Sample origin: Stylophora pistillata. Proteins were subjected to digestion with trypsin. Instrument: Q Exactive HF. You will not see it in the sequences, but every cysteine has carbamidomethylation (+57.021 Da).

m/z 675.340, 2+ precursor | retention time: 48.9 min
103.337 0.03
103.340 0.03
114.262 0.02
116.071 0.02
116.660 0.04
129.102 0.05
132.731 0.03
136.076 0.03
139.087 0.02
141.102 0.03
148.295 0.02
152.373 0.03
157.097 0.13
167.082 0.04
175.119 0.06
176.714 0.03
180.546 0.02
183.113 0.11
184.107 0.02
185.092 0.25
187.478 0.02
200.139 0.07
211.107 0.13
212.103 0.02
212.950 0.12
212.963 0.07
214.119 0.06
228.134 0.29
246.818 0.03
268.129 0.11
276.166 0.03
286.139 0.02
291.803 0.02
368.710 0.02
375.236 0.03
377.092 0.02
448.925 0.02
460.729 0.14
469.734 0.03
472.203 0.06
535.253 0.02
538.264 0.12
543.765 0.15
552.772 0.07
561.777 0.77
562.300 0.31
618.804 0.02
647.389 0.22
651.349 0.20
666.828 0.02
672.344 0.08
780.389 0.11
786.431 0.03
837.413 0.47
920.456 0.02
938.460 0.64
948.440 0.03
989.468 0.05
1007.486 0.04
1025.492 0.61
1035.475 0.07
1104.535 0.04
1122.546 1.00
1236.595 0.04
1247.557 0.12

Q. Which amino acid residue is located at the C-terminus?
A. Arginine, i.e. R.

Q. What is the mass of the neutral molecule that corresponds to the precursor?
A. It is 1348.665 Da, since (m/z − 1.00728) × 2 gives that value.

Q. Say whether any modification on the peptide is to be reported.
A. Yes. Modification(s): dioxidation on M9.

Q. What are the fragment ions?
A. 175.119 = y1 +R, 276.166 = y2 +T, 375.236 = y3 +V, 538.264 = y4 +M[Dioxidation], 651.349 = y5 +I, 780.389 = y6 +E, 837.413 = y7 +G, 938.460 = y8 +T, 469.734 = y8++, 1025.492 = y9 +S, 1122.546 = y10 +P, 561.777 = y10++, 1236.595 = y11 +N, 618.804 = y11++, 228.134 = b2 +IN, 920.456 = y8-H2O, 460.729 = y8-H2O++, 1007.486 = y9-H2O, 1104.535 = y10-H2O, 552.772 = y10-H2O++, 211.107 = b2-NH3, 200.139 = a2, 666.828 = precursor-NH3++, 157.097 = internal PS-CO, 167.082 = internal PS-H2O, 184.107 = internal NP-CO, 185.092 = internal PS, 212.103 = internal NP, 268.129 = internal PST-H2O, 286.139 = internal PST, 472.203 = internal PSTGE

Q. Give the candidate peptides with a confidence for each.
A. INPSTGEIM[Dioxidation]VTR (prob. 90%)

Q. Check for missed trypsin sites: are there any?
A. No site was missed.

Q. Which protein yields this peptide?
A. Protocadherin fat-like protein (M1SUQ8), residues 123 to 134; it is shared, with other genes numbering 1.

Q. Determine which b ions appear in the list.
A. b2.

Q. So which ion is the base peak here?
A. Assignment for m/z 1122.546: y10, i.e. the last 10 residues (PSTGEIMVTR), charge 1+.